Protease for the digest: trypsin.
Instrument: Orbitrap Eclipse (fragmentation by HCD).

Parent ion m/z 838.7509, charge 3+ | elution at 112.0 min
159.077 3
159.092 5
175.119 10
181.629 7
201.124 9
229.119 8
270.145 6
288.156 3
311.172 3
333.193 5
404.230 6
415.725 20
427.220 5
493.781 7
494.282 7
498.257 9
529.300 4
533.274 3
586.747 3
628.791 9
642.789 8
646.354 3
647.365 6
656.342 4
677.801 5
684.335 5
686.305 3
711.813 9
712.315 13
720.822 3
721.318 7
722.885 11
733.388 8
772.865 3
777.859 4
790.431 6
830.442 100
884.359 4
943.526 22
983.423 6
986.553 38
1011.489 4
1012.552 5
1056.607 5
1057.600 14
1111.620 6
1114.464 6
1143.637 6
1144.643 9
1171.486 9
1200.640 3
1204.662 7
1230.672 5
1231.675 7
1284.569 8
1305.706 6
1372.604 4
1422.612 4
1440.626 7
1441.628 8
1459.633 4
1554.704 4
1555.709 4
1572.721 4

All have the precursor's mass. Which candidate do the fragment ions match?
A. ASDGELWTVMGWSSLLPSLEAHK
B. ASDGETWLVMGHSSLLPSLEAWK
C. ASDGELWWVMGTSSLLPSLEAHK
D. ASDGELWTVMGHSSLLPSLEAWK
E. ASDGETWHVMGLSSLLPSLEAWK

Answer: E
Ion types: b and y; matched: 1 for A, 15 for B, 1 for C, 15 for D and 19 for E.

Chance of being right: 99%
Peak annotations:
333.193: y2
404.230: y3
533.274: y4
646.354: y5
733.388: y6
830.442: y7
415.725: y7++
943.526: y8
1056.607: y9
1143.637: y10
1230.672: y11
159.077: b2
884.359: b8
983.423: b9
1114.464: b10
1171.486: b11
1284.569: b12
642.789: b12++
686.305: b13++
1440.626: b14-H2O
720.822: b14-H2O++
201.124: int. LS
270.145: int. LSS-H2O
288.156: int. LSS
427.220: int. PSLE
498.257: int. PSLEA
684.335: int. PSLEAW
159.092: immonium W
1231.675: y11 M+1
1441.628: b14-H2O M+1
Likely also present: VETGVLKPGMVVTFAPVNVTTEVK, charge 3, m/z 839.14; its peaks: b2 229.119, y7 790.431, y9 986.553, b10 1012.552, b11 1111.620, y11 1204.662, y12 1305.706